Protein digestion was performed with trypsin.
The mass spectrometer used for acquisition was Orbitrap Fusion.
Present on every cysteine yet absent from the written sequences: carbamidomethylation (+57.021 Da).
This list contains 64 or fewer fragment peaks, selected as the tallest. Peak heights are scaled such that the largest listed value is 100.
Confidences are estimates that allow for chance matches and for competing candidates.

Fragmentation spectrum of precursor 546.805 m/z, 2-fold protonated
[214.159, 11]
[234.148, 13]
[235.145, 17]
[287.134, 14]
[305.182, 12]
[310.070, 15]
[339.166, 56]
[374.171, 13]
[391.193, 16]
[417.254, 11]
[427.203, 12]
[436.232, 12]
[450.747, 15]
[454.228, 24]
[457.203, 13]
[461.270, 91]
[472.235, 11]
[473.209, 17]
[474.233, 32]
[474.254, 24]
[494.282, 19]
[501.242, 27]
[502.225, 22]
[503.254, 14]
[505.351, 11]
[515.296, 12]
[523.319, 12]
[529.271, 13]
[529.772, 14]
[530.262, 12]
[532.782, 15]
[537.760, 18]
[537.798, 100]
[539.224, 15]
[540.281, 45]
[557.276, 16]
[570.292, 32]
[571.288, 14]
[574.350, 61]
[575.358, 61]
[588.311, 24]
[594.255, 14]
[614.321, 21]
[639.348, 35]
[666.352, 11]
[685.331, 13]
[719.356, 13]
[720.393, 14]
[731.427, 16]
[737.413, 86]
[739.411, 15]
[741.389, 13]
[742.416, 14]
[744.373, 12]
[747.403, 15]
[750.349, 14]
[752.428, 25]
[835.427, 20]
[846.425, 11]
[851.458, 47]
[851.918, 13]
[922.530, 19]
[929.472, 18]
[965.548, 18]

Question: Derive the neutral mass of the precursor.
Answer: Mass (neutral) 1091.595 Da, computed as (m/z − 1.00728) × 2.

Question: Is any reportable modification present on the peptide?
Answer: None.

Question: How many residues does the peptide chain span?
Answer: 9 residues in total.

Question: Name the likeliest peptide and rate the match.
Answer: {"QLNYLLNSK": "99%"}

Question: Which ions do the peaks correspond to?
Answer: y(2) 234.148 | y(4) 461.270 | y(5) 574.350 | y(6) 737.413 | y(7) 851.458 | y(6)-17 720.393 | y(8)-17(2+) 474.254 | b(3)-17 339.166 | b(4)-18 501.242 | b(4)-17 502.225 | b(5)-18 614.321 | b(8)-17 929.472 | a(2) 214.159 | precursor-18(2+) 537.798 | internal-LNY 391.193